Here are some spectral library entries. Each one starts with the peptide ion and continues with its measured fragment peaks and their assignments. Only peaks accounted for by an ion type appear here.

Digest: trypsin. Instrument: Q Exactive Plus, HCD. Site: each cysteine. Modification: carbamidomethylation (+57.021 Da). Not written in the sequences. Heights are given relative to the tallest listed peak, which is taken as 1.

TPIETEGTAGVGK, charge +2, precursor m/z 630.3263
(129.10 | 1.00) (y_1-H2O)
(130.09 | 0.35) (y_1-NH3)
(147.11 | 0.73) (y_1)
(171.11 | 0.76) (a_2)
(186.12 | 0.42) (y_2-H2O)
(199.11 | 0.49) (b_2)
(204.13 | 0.63) (y_2)
(258.14 | 0.18) (y_6-NH3 2+)
(312.19 | 0.23) (b_3)
(360.22 | 0.23) (y_4)
(589.34 | 0.20) (y_7)
(819.42 | 0.31) (y_9)
(948.46 | 0.45) (y_10)
(1061.55 | 0.19) (y_11)
Confidence: 98%